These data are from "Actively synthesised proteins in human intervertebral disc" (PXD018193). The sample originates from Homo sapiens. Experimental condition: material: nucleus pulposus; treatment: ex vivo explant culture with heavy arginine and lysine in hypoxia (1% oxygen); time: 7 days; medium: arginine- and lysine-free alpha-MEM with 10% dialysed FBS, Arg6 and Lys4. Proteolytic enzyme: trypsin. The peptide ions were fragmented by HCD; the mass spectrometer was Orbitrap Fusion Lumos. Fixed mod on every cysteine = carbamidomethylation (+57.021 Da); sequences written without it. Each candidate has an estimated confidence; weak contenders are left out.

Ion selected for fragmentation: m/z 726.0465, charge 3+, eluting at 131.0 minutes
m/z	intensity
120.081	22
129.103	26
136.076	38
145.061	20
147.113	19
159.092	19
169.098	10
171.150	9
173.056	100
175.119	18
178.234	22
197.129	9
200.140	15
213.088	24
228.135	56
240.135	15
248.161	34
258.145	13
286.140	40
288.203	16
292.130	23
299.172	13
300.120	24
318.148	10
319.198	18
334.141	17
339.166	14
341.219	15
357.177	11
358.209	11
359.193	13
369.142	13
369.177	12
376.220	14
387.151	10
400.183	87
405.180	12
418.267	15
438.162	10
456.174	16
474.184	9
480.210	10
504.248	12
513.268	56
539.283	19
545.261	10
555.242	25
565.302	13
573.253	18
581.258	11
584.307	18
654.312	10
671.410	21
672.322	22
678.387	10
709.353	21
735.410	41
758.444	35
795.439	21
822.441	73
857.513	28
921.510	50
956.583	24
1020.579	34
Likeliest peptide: [+43.0058]-EINLAPDSSSVVVSGLM[+15.9949]VATK
Assignment confidence: 0.90
Modified residues: carbamylation on the N-terminus and oxidation on M17
Elemental formula: C92H158N24O34S
Calculated mass: 2175.1093 Da
Precursor error: +3.8 ppm
Explained intensity: 67%
Protein: Fibronectin (FN1, P02751)
Location: 1858-1878
Precursor neutral mass: 2175.118 Da
Order not shown by the fragments: P6-V11
Fragment ions: b1 at 173.056 | b3 at 400.183 | y8 at 822.441 | b4 at 513.268 | internal-IN at 228.135 | y9 at 921.510 | y7 at 735.410 | b2 at 286.140 | y8-CH4SO at 758.444 | y2 at 248.161 | y10 at 1020.579 | y9-CH4SO at 857.513 | y1-H2O at 129.103 | internal-PD at 213.088 | y10-CH4SO at 956.583 | internal-PDS at 300.120 | y7-CH4SO at 671.410 | a1 at 145.061 | y1 at 147.113 | y3 at 319.198 | b5 at 584.307 | internal-PDSSSV at 573.253 | internal-INL at 341.219 | y4 at 418.267 | internal-IN-CO at 200.140 | a2 at 258.145 | internal-NLA at 299.172 | y5 at 565.302 | internal-SGLM[+15.9949] at 405.180 | internal-PDSS at 387.151 | internal-GLM[+15.9949] at 318.148 | y6 at 678.387 | internal-AP at 169.098 | internal-PDSSS at 474.184